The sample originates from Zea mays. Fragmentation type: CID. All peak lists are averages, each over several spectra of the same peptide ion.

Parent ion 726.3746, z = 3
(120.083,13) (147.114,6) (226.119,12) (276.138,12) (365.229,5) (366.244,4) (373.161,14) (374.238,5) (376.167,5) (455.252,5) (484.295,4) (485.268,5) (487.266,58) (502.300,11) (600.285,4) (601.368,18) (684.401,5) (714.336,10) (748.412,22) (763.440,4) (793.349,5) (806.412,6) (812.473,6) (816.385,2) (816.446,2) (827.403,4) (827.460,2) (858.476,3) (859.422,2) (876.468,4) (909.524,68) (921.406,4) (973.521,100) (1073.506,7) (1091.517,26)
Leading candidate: GAFAAQM[Oxidation]IDLGLPQM[Oxidation]VQNLK (firm)
Modifications: oxidation on M7 and oxidation on M15 | Molecular formula: C95H157N25O29S2 | Bond coverage: 12 of 19 | Stretches of unproven order: G1-F3, A4-Q6, M7-I8, L10-G11, N18-L19
Fragment annotation: {"y8": 973.521, "y8-CH4SO": 909.524, "y8²⁺": 487.266, "b11": 1091.517, "y6": 748.412, "y5": 601.368, "PQM[Oxidation] internal": 373.161, "immonium F": 120.083, "b3": 276.138, "PQ internal": 226.119, "y4": 502.300, "PQM[Oxidation]VQN internal": 714.336, "b11-H2O": 1073.506, "y7-CH4SO": 812.473, "y1": 147.114, "b8": 806.412, "y4-NH3": 485.268, "y6-CH4SO": 684.401, "y3": 374.238, "b9": 921.406, "y7": 876.468, "y4-H2O": 484.295, "PQM[Oxidation]VQ internal": 600.285, "y7-NH3": 859.422, "y14²⁺": 816.446}